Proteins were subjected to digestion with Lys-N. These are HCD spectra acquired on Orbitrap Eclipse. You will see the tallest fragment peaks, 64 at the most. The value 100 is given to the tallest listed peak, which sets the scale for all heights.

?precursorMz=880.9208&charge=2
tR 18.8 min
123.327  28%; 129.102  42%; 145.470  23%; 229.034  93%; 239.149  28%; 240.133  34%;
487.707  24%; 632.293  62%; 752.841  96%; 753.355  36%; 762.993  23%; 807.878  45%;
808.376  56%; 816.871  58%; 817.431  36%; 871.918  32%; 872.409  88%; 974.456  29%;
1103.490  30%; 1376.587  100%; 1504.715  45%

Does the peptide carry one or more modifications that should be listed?
No.

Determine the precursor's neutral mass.
Multiplying (m/z − 1.00728) by 2 gives a neutral mass of 1759.827 Da.

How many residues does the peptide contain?
Residues: 15.

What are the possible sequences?
KQKGSEENLDEAREQ
Confidence: 99%

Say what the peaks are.
1376.587 is y12, 752.841 is y13 2+, 872.409 is prec-NH3 2+, 632.293 is y5, 816.871 is y14 2+, 808.376 is b14 2+ iso1, 807.878 is b14 2+, 240.133 is b2-NH3, 871.918 is prec-H2O 2+, 1103.490 is y9, 974.456 is y8, 239.149 is b2-H2O

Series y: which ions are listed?
y5, y8, y9, y12, y13 and y14.